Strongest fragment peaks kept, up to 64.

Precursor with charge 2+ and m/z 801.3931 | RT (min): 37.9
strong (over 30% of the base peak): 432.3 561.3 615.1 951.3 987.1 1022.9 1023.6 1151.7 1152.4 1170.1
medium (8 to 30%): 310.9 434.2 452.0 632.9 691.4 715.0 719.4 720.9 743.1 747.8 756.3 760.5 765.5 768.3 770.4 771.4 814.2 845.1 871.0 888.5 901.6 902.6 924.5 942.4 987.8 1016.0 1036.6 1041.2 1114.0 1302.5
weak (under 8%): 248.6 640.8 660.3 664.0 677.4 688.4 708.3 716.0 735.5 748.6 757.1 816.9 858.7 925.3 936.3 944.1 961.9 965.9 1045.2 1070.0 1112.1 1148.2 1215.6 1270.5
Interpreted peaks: 432.3: y4; 561.3: y5; 660.3: y6; 951.3: y8; 1215.6: y10; 1302.5: y11; 708.3: y12(2+); 814.2: b6; 942.4: b7; 1041.2: b8; 1170.1: b9; 770.4: y7-18; 1152.4: b9-18
Top hit: [Carbamidomethyl]-ELSTYYQVEPSTK (likely, 80%); or E[Carbamidomethyl]LSTYYQVEPSTK (long shot, 10%)
Organism: Mus musculus

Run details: The origin of the sample is Mus musculus. Experimental condition: material: heart ventricle lysate. Proteolysis: trypsin. MS instrument: LTQ Orbitrap Discovery | fragmentation: CID. Expect fragment mass errors of up to 0.5 m/z.